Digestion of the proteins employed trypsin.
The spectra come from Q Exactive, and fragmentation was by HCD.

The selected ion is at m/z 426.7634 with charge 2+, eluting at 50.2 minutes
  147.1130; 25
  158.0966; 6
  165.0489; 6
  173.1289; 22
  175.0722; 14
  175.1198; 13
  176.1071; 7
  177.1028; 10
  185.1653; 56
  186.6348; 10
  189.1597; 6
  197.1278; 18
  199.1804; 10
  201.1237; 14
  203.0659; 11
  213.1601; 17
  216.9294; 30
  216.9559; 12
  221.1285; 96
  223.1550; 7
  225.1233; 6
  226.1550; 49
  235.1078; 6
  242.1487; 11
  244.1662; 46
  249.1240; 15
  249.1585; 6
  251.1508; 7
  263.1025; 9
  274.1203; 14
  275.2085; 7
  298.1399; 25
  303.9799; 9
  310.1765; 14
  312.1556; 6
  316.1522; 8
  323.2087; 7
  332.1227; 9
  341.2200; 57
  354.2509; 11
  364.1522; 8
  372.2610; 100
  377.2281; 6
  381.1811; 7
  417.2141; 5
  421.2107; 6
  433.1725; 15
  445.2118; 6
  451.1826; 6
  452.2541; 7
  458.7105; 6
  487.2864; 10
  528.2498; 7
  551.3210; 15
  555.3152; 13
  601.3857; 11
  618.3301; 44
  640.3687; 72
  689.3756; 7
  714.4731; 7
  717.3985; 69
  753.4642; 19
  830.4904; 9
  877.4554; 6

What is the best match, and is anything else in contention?
VLGIEPPK
How sure: strong
Runners-up: LVGLEPPK [very weak]

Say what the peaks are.
mz,ion
147.11,y1
185.17,a2
213.16,b2
226.16,y2-18
244.17,y2
323.21,y3-18
341.22,y3
377.23,y7^2
452.25,y4-18
640.37,y6
Looks chimeric with: TFDSIVMDPKK (3+), giving b2 249.12, y2 275.21, b3 364.15, y3 372.26, b4 451.18, y4 487.29, y5 618.33, y6 717.40